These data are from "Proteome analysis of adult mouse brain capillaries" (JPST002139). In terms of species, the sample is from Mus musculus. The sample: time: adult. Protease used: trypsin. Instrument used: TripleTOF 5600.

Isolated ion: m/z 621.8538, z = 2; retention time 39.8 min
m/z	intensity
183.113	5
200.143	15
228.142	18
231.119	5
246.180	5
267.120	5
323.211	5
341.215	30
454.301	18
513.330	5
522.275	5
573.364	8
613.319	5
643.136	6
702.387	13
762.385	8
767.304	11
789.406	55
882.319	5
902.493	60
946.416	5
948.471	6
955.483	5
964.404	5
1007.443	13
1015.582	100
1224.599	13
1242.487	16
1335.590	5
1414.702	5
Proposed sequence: NILLSENNVVK
Confidence: 0.99
Mods: none; Formula: C54H95N15O18; Error: -3.9 ppm; Explained intensity: 63%; Bond coverage: 4 of 10; Precursor neutral mass: 1241.693 Da
Explained peaks: [(200.143, "a2+"), (246.180, "y2+"), (323.211, "b3-H2O+"), (341.215, "b3+"), (454.301, "b4+"), (789.406, "y7+"), (902.493, "y8+"), (1015.582, "y9+")]